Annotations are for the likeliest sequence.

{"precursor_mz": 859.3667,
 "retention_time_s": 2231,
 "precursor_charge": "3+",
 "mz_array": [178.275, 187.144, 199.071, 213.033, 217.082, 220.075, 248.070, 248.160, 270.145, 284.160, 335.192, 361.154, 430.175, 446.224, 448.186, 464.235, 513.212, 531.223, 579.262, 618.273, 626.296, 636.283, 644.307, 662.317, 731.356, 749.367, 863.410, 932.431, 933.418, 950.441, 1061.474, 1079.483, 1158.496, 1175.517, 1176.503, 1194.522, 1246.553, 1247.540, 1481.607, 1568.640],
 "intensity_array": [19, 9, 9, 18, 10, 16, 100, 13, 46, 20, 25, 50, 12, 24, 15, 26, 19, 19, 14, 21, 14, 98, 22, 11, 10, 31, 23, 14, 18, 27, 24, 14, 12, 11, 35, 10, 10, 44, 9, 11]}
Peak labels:
* 248.160 = y(2)
* 335.192 = y(3)
* 464.235 = y(4)
* 579.262 = y(5)
* 636.283 = y(6)
* 749.367 = y(7)
* 863.410 = y(8)
* 950.441 = y(9)
* 1079.483 = y(10)
* 248.070 = b(2)
* 361.154 = b(3)
* 448.186 = b(4)
* 662.317 = b(6)
* 446.224 = y(4)-H2O
* 618.273 = y(6)-H2O
* 731.356 = y(7)-H2O
* 932.431 = y(9)-H2O
* 933.418 = y(9)-NH3
* 1061.474 = y(10)-H2O
* 1175.517 = y(11)-H2O
* 1176.503 = y(11)-NH3
* 1246.553 = y(12)-H2O
* 1247.540 = y(12)-NH3
* 430.175 = b(4)-H2O
* 531.223 = b(5)-H2O
* 644.307 = b(6)-H2O
* 220.075 = a(2)
* 199.071 = int ES-H2O
* 217.082 = int ES
Potential peptides:
  SC[Carbamidomethyl]LSTIESESSMANESNIGDESTK (confidence 99%)
Modified residues: carbamidomethylation on C2 | Monoisotopic mass: 2575.0902 Da | Error: -4.6 ppm | Share of listed intensity explained: 80% | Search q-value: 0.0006

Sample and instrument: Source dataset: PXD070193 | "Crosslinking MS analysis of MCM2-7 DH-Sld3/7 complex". Sample origin: Saccharomyces cerevisiae. Experimental condition: run type: fraction series; material: purified MCM2-7 double hexamer-Sld3/Sld7 protein complex; treatment: BS3 crosslinking; dose: 5 mM BS3; extract: tryptic peptides, size exclusion enriched crosslinked peptides; fraction: SEC fraction 8. The sample was digested using trypsin. Acquisition instrument: Orbitrap Fusion Lumos.